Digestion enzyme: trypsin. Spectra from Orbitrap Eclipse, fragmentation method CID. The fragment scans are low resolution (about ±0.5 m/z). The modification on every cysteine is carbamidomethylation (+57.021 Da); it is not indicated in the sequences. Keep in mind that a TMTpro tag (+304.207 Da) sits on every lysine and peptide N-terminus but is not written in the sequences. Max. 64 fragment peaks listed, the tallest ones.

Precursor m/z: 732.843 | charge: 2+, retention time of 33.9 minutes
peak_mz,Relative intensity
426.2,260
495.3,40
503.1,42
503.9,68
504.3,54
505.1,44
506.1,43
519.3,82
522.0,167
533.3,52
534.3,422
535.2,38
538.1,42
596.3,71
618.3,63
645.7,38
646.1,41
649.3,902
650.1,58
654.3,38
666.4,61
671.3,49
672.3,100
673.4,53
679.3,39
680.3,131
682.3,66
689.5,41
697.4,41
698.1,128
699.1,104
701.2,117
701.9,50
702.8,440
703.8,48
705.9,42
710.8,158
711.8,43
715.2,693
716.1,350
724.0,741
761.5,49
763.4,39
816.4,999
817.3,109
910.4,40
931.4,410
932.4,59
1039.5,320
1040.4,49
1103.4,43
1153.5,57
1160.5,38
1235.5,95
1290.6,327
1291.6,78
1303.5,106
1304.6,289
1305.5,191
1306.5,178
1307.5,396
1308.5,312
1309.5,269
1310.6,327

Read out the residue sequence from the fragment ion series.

The neutral mass calculated from the precursor m/z 732.843 and charge 2+ is 1463.671 Da.

y-ion ladder, read starting at the C-terminus, from H2O plus a proton (19.018):
y 426.2: +407.2 = an unread stretch
y 816.4: +390.2 = an unread stretch
y 931.4: +115.0 = D
y 1103.4: +172.0 = maybe A + T, or D + G; order not shown
Last y ion to whole peptide (MH+): 361.3 = G with the terminal +304.21

From the N-terminus, the b series, with one proton (1.007) as its origin:
b 534.3: +533.3 = maybe D + N, or Q + T, after taking off the terminal +304.21; order not shown
b 649.3: +115.0 = D
b 763.4: +114.1 = perhaps N, or G + G
b 910.4: +147.0 = F
b 1039.5: +129.1 = E
b 1153.5: +114.0 = perhaps N, or G + G
b 1290.6: +137.1 = H
Difference between MH+ less water and the last b ion: 156.1 = R

So far the sequence reads G[172.0 Da]D[114.1 Da]FE[114.0 Da]HR, with masses in place of the unread parts.

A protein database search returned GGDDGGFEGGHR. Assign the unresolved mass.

172.0: GD, 172.048 by calculation
114.1: GG, 114.043 by calculation
114.0: GG, 114.043 by calculation
The whole peptide comes to 1463.671 Da, against 1463.671 measured.

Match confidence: confident, 99%
Matched peaks: y4 at 426.2, b3 at 534.3, b3 iso1 at 535.2, b4 at 649.3, b4 iso1 at 650.1, prec-H2O++ at 724.0, b6 at 763.4, y8 at 816.4, y8 iso1 at 817.3, b7 at 910.4, y9 at 931.4, y9 iso1 at 932.4, b8 at 1039.5, b8 iso1 at 1040.4, y11 at 1103.4, b10 at 1153.5, b11 at 1290.6, b11 iso1 at 1291.6